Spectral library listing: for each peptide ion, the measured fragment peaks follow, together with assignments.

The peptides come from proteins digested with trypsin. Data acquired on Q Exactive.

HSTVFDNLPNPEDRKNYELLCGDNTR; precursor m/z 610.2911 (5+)
129.103 Th / 2
136.076 Th / 1 [Imm-Y]
167.082 Th / 4
175.119 Th / 2 [y1]
200.140 Th / 1
207.088 Th / 2 [b2-H2O]
212.104 Th / 6 [internal PN]
225.099 Th / 3 [b2]
230.078 Th / 2 [internal DN]
246.099 Th / 1
263.104 Th / 2 [internal FD]
308.136 Th / 2 [b3-H2O]
326.147 Th / 1 [b3]
367.209 Th / 2
377.147 Th / 1 [internal FDN]
390.211 Th / 5 [y3]
407.204 Th / 3 [b4-H2O]
425.215 Th / 8 [b4]
562.260 Th / 5 [y5]
572.285 Th / 4 [b5]
582.345 Th / 1
665.267 Th / 13 [y6]
669.298 Th / 1 [b6-H2O]
687.309 Th / 5 [b6]
712.005 Th / 3 [y18 3+]
712.673 Th / 1
778.353 Th / 6 [y7]
783.342 Th / 3 [b7-H2O]
801.352 Th / 21 [b7]
891.436 Th / 4 [y8]
914.440 Th / 4 [b8]
927.480 Th / 2
961.956 Th / 1 [y16 2+]
1018.982 Th / 2 [y17 2+]
1032.472 Th / 2
1117.570 Th / 1
1145.565 Th / 4
1243.575 Th / 2
1356.650 Th / 4
1469.741 Th / 5
1581.781 Th / 3 [y13]
1696.809 Th / 2 [y14]
1824.019 Th / 1
1905.893 Th / 3 [y16-NH3]
1922.904 Th / 36 [y16]
1994.925 Th / 1
2019.926 Th / 1 [y17-NH3]
2036.943 Th / 4 [y17]
2047.918 Th / 2
2109.975 Th / 1
2116.975 Th / 5 [y18-NH3]
2133.999 Th / 100 [y18]
2247.086 Th / 4 [y19]
2360.146 Th / 2
2361.118 Th / 4 [y20]
2438.410 Th / 2
2459.124 Th / 4 [y21-NH3]
2476.151 Th / 4 [y21]
2606.196 Th / 1 [y22-NH3]
Conf.: near certain, 99%